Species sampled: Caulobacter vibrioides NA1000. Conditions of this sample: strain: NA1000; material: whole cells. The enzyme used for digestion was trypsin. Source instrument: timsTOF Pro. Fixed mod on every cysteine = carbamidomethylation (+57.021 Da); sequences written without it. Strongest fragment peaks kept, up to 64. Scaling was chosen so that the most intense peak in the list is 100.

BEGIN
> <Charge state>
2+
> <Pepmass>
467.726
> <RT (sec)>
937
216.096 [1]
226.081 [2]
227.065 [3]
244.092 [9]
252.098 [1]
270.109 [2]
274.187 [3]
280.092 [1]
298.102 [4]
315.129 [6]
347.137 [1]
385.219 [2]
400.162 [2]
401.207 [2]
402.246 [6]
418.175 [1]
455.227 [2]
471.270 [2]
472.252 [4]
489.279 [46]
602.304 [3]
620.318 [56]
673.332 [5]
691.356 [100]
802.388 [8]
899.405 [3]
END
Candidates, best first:
  DQAMSQVR (confidence 0.99)
Modified residues: none; Monoisotopic mass: 933.4338 Da; Bonds covered: 5 of 7; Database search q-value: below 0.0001; Organism: Caulobacter vibrioides; Precursor neutral mass: 933.437 Da; Residues whose order the peaks leave open: D1-Q2, V7-R8
Peak annotations: 691.356 = y(6) | 620.318 = y(5) | 489.279 = y(4) | 244.092 = b(2) | 802.388 = y(7)-NH3 | 402.246 = y(3) | 315.129 = b(3) | 298.102 = b(3)-NH3 | 472.252 = y(4)-NH3 | 602.304 = y(5)-H2O | 274.187 = y(2) | 227.065 = b(2)-NH3 | 385.219 = y(3)-NH3 | 471.270 = y(4)-H2O | 401.207 = y(7)-H2O 2+ | 226.081 = b(2)-H2O | 347.137 = int MSQ | 418.175 = int QAMS | 216.096 = a(2)